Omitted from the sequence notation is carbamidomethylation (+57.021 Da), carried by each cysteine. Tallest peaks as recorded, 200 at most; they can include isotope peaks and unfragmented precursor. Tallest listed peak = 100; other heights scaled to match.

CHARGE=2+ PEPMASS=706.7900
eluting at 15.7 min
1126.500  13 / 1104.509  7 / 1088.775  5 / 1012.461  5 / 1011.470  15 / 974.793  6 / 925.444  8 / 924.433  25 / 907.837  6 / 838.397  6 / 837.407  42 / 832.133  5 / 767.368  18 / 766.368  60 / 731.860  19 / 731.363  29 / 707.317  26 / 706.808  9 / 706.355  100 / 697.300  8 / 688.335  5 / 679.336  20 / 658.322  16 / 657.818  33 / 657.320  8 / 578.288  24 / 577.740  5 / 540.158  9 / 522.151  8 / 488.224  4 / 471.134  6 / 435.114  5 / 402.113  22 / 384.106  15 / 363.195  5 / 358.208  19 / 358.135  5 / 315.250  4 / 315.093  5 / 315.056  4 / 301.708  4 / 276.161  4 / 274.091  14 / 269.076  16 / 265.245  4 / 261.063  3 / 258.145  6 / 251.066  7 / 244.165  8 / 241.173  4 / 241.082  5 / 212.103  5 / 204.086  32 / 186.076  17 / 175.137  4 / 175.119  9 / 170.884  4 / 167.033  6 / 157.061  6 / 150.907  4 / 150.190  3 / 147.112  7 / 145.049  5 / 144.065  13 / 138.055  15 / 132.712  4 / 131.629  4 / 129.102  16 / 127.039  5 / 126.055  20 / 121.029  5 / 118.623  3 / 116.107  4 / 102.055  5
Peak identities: y7 = 766.368, y8 = 837.407, y9 = 924.433, y5 = 578.288, b3 = 402.113, y6 = 679.336, y7 isotope = 767.368, b2-H2O = 269.076, y10 = 1011.470, b3-H2O = 384.106, a1 = 144.065, y11 = 1126.500, y1 = 175.119, y9 isotope = 925.444, b4-H2O = 471.134, imm E = 102.055, y3 = 363.195
Candidate peptides:
1. [+42.0106]-EDDSSASTSQSTR (confidence 99%)
Modifications: acetylation on the N-terminus; Precursor error: -3.2 ppm; Explained intensity: 35%; Bond coverage: 9 of 12; From protein: Eukaryotic translation initiation factor 4B (EIF4B, P23588); Location: 344-356; Order not shown by the fragments: E1-D2, S9-Q10, S11-T12

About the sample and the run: The sample originates from Homo sapiens. Protein digestion was performed with trypsin. Fragmentation by HCD.